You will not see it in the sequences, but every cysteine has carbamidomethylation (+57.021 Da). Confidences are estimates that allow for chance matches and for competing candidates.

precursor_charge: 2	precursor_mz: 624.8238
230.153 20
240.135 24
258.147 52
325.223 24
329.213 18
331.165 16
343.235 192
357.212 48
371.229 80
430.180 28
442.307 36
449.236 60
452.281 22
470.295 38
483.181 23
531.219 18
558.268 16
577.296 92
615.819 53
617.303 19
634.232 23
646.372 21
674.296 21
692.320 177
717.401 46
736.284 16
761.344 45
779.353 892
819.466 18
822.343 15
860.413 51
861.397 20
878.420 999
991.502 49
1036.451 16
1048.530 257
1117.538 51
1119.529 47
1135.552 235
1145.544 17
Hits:
* LSGIVSDQTNSK [0.99]
Mods: none
Monoisotopic mass: 1247.6357 Da
Explained intensity: 89%
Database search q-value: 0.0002
Protein match: DmX-like protein 2 (Dmxl2, Q8BPN8)
Location: 1198-1209
Order not shown by the fragments: T9-K12
Identified fragments:
230.153 20 "a3"
240.135 24 "b3-H2O"
258.147 52 "b3"
325.223 24 "unassigned"
329.213 18 "unassigned"
331.165 16 "y3-NH3"
343.235 192 "a4"
357.212 48 "int SGIV"
371.229 80 "b4"
430.180 28 "unassigned"
442.307 36 "unassigned"
449.236 60 "y4"
452.281 22 "b5-H2O"
470.295 38 "b5"
483.181 23 "unassigned"
531.219 18 "unassigned"
558.268 16 "unassigned"
577.296 92 "y5"
615.819 53 "p-H2O^2"
617.303 19 "unassigned"
634.232 23 "unassigned"
646.372 21 "unassigned"
674.296 21 "unassigned"
692.320 177 "y6"
717.401 46 "unassigned"
736.284 16 "unassigned"
761.344 45 "y7-H2O"
779.353 892 "y7"
819.466 18 "unassigned"
822.343 15 "unassigned"
860.413 51 "y8-H2O"
861.397 20 "y8-NH3"
878.420 999 "y8"
991.502 49 "y9"
1036.451 16 "unassigned"
1048.530 257 "y10"
1117.538 51 "y11-H2O"
1119.529 47 "unassigned"
1135.552 235 "y11"
1145.544 17 "unassigned"

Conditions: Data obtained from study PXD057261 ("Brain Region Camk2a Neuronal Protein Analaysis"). The sample material stems from Mus musculus. Recorded for this sample: extract: BONCAT-labelled protein enrichment (DBCO beads). Cleaved with trypsin. Analysis was carried out on timsTOF Pro.